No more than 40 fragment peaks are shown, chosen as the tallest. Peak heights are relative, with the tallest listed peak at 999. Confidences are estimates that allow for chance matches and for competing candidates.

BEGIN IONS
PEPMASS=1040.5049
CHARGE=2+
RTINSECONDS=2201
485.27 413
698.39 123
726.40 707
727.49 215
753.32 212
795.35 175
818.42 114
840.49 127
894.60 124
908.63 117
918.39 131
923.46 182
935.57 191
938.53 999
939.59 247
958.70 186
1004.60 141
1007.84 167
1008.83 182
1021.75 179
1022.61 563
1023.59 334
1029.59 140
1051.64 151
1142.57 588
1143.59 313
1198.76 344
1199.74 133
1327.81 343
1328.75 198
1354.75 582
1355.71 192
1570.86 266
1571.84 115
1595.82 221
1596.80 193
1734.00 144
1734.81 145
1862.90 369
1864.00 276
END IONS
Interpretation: GVRGDIQPDLFENEYEAK (confidence 99%)
Monoisotopic mass: 2078.9909 Da; Error: +2.1 ppm; Bond coverage: 9 of 17; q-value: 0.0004; Species: Bacillus subtilis; Precursor neutral mass: 2078.995 Da; Stretches of unproven order: G1-D5, I6-Q7, P8-D9, N13-E14, A17-K18
Identified fragments: 753.32 is y6; 1029.59 is y8; 1142.57 is y9; 1354.75 is y11; 1595.82 is y13; 485.27 is b5; 726.40 is b7; 938.53 is b9; 1051.64 is b10; 1198.76 is b11; 1327.81 is b12; 1570.86 is b14; 1734.00 is b15; 1862.90 is b16; 698.39 is a7; 727.49 is b7 13C; 939.59 is b9 13C; 1143.59 is y9 13C; 1199.74 is b11 13C; 1328.75 is b12 13C; 1355.71 is y11 13C; 1571.84 is b14 13C; 1596.80 is y13 13C; 1734.81 is b15 13C; 1864.00 is b16 13C

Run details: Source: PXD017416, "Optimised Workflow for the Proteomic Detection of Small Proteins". Origin (species): Bacillus subtilis subsp. subtilis str. 168. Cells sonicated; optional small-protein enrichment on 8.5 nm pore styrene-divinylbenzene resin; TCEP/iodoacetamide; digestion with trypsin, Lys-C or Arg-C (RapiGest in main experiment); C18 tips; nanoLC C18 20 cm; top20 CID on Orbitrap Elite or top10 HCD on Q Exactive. Recorded for this sample: strain: 168 trp+; material: cells (intracellular proteins); extract: Lys-C digest; method: LTQ Orbitrap Elite, CID. The proteins had been digested by trypsin. Fragmentation type: CID. MS2 resolution: low (0.5 m/z tolerance).